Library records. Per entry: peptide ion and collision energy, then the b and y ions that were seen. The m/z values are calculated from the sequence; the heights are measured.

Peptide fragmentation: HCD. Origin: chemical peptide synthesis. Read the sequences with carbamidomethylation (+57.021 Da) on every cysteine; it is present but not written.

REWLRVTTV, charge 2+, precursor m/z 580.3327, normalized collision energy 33
874.515(1.00) "y7"; 1003.557(0.96) "y8"; 371.211(0.90) "b5++"; 219.134(0.73) "y2"; 521.793(0.47) "b8++"
585.314(0.47) "b4"; 286.151(0.35) "b2"; 471.269(0.33) "b7++"; 472.230(0.31) "b3"; 688.435(0.22) "y6"
118.086(0.18) "y1"; 420.746(0.14) "b6++"; 575.351(0.14) "y5"; 320.182(0.12) "y3"

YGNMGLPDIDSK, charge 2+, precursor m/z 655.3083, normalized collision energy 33
674.336(1.00) "y6"; 335.135(0.55) "b3"; 844.441(0.46) "y8"; 234.145(0.23) "y2"; 462.256(0.18) "y4"
221.092(0.16) "b2"; 349.172(0.16) "y3"; 975.482(0.15) "y9"; 147.113(0.12) "y1"; 787.420(0.12) "y7"
1146.546(0.08) "y11"; 577.283(0.05) "y5"; 636.281(0.04) "b6"; 466.175(0.03) "b4"; 1089.525(0.03) "y10"
394.213(0.02) "y7++"; 523.197(0.02) "b5"

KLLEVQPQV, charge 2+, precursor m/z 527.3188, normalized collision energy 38
343.198(1.00) "y3"; 711.440(0.94) "b6"; 583.381(0.73) "b5"; 118.086(0.58) "y1"; 484.313(0.44) "b4"
246.145(0.33) "y2"; 355.270(0.29) "b3"; 356.224(0.25) "b6++"; 808.493(0.15) "b7"; 242.186(0.10) "b2"

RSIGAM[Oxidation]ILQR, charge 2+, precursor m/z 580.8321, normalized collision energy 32
175.119(1.00) "y1"; 745.403(0.38) "b7"; 632.318(0.27) "b6"; 1004.556(0.26) "y9"; 858.487(0.25) "b8"
986.545(0.23) "b9"; 316.663(0.17) "b6++"; 804.440(0.14) "y7"; 485.283(0.11) "b5"; 529.346(0.11) "y4"
244.140(0.08) "b2"; 303.178(0.08) "y2"; 416.262(0.08) "y3"; 373.205(0.06) "b7++"; 917.524(0.06) "y8"
357.224(0.04) "b3"; 414.246(0.03) "b4"; 429.747(0.03) "b8++"; 243.145(0.02) "b5++"; 747.418(0.02) "y6"

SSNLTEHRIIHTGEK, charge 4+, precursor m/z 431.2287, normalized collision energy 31
660.855(1.00) "y11++"; 545.809(0.40) "y9++"; 147.113(0.32) "y1"; 610.331(0.30) "y10++"; 434.225(0.28) "y4"
175.071(0.26) "b2"; 717.397(0.25) "y12++"; 440.905(0.24) "y11+++"; 571.283(0.20) "y5"; 333.177(0.17) "y3"
478.600(0.16) "y12+++"; 364.209(0.07) "y9+++"; 407.223(0.07) "y10+++"; 477.280(0.06) "y8++"; 516.615(0.06) "y13+++"
545.625(0.06) "y14+++"; 644.841(0.05) "b11++"; 684.367(0.05) "y6"; 286.145(0.04) "y5++"; 289.114(0.04) "b3"
402.198(0.03) "b4"; 774.418(0.03) "y13++"; 797.452(0.03) "y7"; 463.228(0.02) "b8++"; 519.770(0.02) "b9++"
953.553(0.02) "y8"; 309.154(0.01) "b8+++"; 399.229(0.01) "y7++"

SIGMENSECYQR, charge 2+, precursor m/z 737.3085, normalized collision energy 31
1273.494(1.00) "y10"; 956.389(0.64) "y7"; 1085.432(0.61) "y8"; 258.145(0.51) "b3"; 842.346(0.36) "y6"
626.271(0.26) "y4"; 201.123(0.24) "b2"; 755.314(0.21) "y5"; 175.119(0.16) "y1"; 1216.472(0.12) "y9"
466.241(0.10) "y3"; 303.178(0.09) "y2"; 389.185(0.03) "b4"; 543.219(0.03) "y8++"; 608.740(0.03) "y9++"